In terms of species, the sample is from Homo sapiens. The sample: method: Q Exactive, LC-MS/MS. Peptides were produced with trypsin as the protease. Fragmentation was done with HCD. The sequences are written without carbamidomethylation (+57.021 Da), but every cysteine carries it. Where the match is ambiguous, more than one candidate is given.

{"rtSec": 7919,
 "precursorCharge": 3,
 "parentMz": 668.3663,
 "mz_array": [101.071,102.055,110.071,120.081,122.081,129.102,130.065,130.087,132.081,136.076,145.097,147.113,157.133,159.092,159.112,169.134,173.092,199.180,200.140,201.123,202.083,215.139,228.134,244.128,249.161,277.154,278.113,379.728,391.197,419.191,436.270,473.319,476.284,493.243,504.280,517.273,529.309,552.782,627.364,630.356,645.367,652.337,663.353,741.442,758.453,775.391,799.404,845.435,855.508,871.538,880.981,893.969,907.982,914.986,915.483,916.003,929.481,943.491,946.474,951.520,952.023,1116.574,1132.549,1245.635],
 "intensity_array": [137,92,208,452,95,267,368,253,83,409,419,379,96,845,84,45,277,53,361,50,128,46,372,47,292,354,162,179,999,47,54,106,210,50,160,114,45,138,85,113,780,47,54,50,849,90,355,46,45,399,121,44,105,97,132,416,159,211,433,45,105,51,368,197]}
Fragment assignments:
mz,ion
147.113,y1+
159.112,y3++
473.319,y4+
645.367,y6+
758.453,y7+
379.728,y7++
871.538,y8+
436.270,y8++
529.309,y9++
916.003,y16++
951.520,y17++
173.092,b2+
244.128,b3+
627.364,b6+
799.404,b8+
946.474,b9+
1132.549,b10+
1245.635,b11+
129.102,y1-H2O+
130.087,y1-NH3+
391.197,b8-H2O++
145.097,a2+
200.140,internal NI-CO
228.134,internal NI
120.081,imm. F
159.092,imm. W
Candidate sequences:
  TAANIRGDFWLLGDRGIK: near certain, 99%
Chemical formula: C90H143N27O25
Mass error: +1.1 ppm
Observed mass: 2002.077 Da